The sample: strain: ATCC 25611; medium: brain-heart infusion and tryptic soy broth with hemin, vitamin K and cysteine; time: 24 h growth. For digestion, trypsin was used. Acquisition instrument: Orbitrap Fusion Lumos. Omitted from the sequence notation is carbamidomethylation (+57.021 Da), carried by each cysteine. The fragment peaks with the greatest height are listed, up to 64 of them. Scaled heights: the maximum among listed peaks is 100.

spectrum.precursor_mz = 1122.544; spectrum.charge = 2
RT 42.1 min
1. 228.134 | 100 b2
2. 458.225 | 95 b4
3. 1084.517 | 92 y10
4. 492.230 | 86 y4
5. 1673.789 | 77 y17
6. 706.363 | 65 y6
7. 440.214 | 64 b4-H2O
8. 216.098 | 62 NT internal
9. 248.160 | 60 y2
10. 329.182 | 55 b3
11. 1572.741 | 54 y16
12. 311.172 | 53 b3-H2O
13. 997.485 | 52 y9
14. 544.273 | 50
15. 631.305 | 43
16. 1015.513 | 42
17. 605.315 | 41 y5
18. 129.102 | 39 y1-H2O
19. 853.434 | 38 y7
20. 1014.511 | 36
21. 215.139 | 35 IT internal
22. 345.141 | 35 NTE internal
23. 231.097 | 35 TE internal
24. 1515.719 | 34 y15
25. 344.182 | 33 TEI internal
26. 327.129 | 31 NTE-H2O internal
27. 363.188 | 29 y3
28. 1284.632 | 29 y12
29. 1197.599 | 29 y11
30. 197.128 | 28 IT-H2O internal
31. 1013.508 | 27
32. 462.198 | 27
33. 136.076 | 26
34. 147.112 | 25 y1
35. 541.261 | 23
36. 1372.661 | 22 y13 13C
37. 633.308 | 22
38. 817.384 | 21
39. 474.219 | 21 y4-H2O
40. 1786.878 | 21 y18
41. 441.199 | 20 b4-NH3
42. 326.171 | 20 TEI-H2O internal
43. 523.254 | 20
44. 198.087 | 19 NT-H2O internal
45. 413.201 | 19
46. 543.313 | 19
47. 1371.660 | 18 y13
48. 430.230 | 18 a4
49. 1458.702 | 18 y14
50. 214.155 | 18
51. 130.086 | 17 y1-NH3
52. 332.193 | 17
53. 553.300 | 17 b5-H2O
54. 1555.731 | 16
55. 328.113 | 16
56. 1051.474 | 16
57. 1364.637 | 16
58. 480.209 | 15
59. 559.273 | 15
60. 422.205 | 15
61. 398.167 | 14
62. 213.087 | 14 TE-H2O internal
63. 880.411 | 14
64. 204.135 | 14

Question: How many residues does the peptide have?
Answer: Length: 22 residues.

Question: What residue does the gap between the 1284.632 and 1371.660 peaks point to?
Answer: The residue mass of serine (S) is 87.032, which matches the gap of 87.028.

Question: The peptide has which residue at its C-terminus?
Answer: Residue: lysine (K).

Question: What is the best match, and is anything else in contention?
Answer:
- INTEITGGSSSISGSFTIEDTK: high, 99%
Apparently also in the isolation window: QLTTNSAYDAYPVWSPDGQK/2 at m/z 1121.02, with y3 (332.193), y5 (544.273), y6 (631.305), y7 (817.384), y9 (1013.508)